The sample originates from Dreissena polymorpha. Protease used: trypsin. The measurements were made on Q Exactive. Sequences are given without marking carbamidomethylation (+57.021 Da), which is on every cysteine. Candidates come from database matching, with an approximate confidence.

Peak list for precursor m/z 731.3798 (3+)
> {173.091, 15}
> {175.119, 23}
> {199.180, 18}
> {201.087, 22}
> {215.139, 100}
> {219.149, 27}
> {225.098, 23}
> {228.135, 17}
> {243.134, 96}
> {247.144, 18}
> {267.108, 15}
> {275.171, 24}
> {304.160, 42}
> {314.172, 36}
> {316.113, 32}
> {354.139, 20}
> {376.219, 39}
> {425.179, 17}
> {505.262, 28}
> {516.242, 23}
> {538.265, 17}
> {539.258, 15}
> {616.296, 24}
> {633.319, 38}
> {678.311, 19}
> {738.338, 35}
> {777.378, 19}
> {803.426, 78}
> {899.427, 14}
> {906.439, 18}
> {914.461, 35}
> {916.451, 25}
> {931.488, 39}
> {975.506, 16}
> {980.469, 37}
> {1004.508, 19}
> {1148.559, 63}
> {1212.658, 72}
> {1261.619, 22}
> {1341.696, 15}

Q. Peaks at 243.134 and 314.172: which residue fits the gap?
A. They sit 71.038 apart, and that matches alanine (A) (residue mass 71.037).

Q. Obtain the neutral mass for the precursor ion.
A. 2191.118 Da, from (m/z − 1.00728) × 3.

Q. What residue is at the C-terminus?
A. The residue is lysine (K).

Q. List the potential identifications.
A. LEAELASHEPAIQAVQETGAK
Certainty: near certain, 99%
Also possible: none

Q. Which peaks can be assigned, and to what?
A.
m/z 173.091: internal EA-CO
m/z 201.087: internal EA
m/z 215.139: a2
m/z 225.098: internal SH
m/z 228.135: internal VQ
m/z 243.134: b2
m/z 267.108: internal HE
m/z 275.171: y3
m/z 314.172: b3
m/z 354.139: internal SHE
m/z 376.219: y4
m/z 425.179: internal ASHE
m/z 505.262: y5
m/z 539.258: b10^2
m/z 616.296: y6-NH3
m/z 633.319: y6
m/z 803.426: y8
m/z 914.461: y9-NH3
m/z 931.488: y9
m/z 975.506: y19^2
m/z 980.469: b9
m/z 1148.559: b11
m/z 1212.658: y12
m/z 1341.696: y13

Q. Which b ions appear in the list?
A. b2, b3, b9, b10 and b11.

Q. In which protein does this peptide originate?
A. SH3 domain-containing protein (DPMN_194384, A0A9D3XYY4), residues 1460 to 1480; number of other genes with the same peptide: 1.

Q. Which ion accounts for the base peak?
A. For m/z 215.139, the assignment is a2: the first 2 residues (LE), charge 1+, minus CO.